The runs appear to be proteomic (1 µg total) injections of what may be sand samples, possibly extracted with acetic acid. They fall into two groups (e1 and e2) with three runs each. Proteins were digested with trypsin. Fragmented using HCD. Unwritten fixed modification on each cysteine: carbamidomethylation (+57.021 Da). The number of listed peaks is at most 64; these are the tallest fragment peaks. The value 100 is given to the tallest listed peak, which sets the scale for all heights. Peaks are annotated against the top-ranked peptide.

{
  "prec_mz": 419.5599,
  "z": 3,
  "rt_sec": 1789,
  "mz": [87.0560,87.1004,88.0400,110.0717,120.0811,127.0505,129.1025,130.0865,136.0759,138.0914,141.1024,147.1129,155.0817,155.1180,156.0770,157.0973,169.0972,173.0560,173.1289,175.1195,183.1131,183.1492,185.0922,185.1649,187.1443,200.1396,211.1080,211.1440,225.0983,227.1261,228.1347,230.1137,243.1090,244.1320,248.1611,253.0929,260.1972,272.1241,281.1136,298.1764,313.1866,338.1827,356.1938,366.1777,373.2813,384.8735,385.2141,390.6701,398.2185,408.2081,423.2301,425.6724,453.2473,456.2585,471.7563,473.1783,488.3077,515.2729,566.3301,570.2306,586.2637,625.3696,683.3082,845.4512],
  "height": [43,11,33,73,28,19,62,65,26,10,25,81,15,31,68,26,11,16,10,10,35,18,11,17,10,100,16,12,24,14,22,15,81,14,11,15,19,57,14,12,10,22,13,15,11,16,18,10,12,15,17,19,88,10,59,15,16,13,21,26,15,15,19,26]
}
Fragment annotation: [(147.1129, "y1"), (260.1972, "y2"), (373.2813, "y3"), (187.1443, "y3(2+)"), (488.3077, "y4"), (625.3696, "y5"), (313.1866, "y5(2+)"), (845.4512, "y7"), (423.2301, "y7(2+)"), (471.7563, "y8(2+)"), (515.2729, "y9(2+)"), (228.1347, "b2"), (129.1025, "y1-H2O"), (130.0865, "y1-NH3"), (211.1080, "b2-NH3"), (87.0560, "a1"), (200.1396, "a2"), (298.1764, "int(LSP)"), (366.1777, "int(HDI)"), (473.1783, "int(GYHD)"), (570.2306, "int(PGYHD)"), (88.0400, "immonium D"), (110.0717, "immonium H"), (136.0759, "immonium Y")]
Rank 1: NLSPGYHDIIK
Match probability: 99%
Mods: none
Molecular formula: C57H89N15O17
Theoretical neutral mass: 1255.6561 Da
Cleavages seen: 8 of 10
Order taken from the database: N1-L2, G5-Y6